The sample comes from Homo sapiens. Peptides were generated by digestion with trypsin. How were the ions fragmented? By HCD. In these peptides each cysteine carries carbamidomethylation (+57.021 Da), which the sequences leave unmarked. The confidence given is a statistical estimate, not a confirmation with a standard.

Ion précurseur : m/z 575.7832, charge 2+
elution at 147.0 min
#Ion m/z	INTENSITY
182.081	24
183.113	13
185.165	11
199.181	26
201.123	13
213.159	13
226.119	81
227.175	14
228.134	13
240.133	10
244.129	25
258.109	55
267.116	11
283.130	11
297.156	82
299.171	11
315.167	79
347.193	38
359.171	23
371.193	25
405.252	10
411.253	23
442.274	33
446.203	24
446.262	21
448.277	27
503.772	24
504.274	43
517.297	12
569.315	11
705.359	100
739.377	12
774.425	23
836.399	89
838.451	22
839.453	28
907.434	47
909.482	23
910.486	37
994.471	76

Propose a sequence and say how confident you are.
1. (carb)-LSAMMGAVAEK	firm

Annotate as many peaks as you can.
705.359: y7, 836.399: y8, 297.156: b3-H2O, 226.119: b2-H2O, 315.167: b3, 994.471: y10, 907.434: y9, 347.193: y3, 244.129: b2, 371.193: int. AVAE, 446.203: b4, 446.262: y4, 228.134: int. GAV, 517.297: y5, 299.171: int. GAVA

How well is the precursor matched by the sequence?
Calc. m/z 575.7834, error -0.3 ppm.

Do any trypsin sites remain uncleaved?
Zero missed sites.